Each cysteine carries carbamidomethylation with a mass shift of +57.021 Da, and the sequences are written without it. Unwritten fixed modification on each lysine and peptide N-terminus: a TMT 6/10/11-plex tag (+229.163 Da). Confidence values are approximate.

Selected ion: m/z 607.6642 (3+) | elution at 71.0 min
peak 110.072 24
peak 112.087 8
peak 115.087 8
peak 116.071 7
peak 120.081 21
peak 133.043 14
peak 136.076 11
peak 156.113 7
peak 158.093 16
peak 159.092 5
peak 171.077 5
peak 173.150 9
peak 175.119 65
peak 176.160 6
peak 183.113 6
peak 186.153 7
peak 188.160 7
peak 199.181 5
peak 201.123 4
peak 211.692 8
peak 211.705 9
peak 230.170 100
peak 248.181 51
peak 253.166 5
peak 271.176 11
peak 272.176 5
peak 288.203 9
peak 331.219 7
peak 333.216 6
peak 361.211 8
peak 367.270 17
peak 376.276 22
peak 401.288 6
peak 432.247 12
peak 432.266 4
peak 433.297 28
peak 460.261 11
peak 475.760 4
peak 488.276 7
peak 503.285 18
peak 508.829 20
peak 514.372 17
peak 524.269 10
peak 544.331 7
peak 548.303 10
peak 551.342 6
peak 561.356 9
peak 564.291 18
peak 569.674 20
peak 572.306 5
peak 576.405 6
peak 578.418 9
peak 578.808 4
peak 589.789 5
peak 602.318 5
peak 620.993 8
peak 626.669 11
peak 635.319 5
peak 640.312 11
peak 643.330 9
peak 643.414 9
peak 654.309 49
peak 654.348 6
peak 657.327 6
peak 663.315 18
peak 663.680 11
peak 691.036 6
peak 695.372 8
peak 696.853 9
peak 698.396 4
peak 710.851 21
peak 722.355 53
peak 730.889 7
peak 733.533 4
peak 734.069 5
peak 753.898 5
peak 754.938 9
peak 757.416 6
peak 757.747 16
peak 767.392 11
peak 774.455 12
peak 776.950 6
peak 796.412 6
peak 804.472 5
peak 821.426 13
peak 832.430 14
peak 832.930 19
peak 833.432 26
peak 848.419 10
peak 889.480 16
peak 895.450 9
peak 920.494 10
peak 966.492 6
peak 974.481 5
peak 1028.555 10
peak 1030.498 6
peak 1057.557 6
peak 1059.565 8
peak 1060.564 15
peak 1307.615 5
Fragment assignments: y1 at 175.12; y2 at 288.20; y3 at 401.29; y4 at 514.37; y5 at 643.41; y6 at 774.46; y7 at 889.48; y11++ at 695.37; y12++ at 730.89; b1 at 361.21; b2 at 432.25; b3 at 503.29; b4 at 663.32; b7++ at 524.27; b8++ at 589.79; b9 at 1307.62; b9++ at 654.31; b10++ at 710.85; b11++ at 767.39; y1-NH3 at 158.09; y2-NH3 at 271.18; y8-NH3 at 1028.56; b7-NH3 at 1030.50; a1 at 333.22; a4 at 635.32; immonium R-NH3 at 112.09; immonium C(cam) at 133.04; whole tag at 230.17
Matches:
1) MAACLRDMEIILR: high
Chemical formula: C74[13C]4H138N21[15N]O21S3 | Monoisotopic mass: 1819.9674 Da | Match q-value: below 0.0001 | Observed mass: 1819.971 Da | Residues whose order the peaks leave open: L5-R6

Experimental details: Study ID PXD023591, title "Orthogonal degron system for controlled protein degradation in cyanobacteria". The sample originates from Synechococcus elongatus PCC 7942 = FACHB-805. Sample conditions: strain: PCC 7942; method: TMT labelling, nanoLC-MS/MS Q Exactive HF-X, HCD DDA; mixed conditions: uninduced, 2 h induced, 4 h induced degron system (3 replicates each). Proteolytic enzyme: trypsin.